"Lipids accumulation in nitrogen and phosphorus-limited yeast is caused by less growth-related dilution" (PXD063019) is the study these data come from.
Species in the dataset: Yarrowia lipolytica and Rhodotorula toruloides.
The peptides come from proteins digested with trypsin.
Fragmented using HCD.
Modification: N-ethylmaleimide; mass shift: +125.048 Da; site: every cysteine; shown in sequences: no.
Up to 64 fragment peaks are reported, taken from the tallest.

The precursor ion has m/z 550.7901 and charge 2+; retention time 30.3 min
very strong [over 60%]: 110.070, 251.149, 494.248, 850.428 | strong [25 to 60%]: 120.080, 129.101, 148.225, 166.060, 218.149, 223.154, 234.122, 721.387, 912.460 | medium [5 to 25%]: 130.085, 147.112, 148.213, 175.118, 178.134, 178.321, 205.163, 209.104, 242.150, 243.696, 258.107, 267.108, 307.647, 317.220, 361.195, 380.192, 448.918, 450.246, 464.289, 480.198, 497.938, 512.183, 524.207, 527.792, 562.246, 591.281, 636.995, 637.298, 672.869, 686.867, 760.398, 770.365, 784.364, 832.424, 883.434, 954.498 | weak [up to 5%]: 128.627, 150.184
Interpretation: IHEAADFVAK, probability 99%
Modifications: none
Formula: C50H77N13O15
Precursor mass error: -0.5 ppm
Bond coverage: 7 of 9
Residues whose order the peaks leave open: A4-D6
Identified fragments: 147.112 y1 +K; 218.149 y2 +A; 317.220 y3 +V; 464.289 y4 +F; 721.387 y7 +AAD; 361.195 y7 2+; 850.428 y8 +E; 494.248 y9 2+ +H; 251.149 b2 +IH; 380.192 b3 +E; 637.298 b6 +AAD; 784.364 b7 +F; 883.434 b8 +V; 129.101 y1-H2O; 130.085 y1-NH3; 832.424 y8-H2O; 223.154 a2; 258.107 internal-AAD; 267.108 internal-HE; 110.070 H immonium; 120.080 F immonium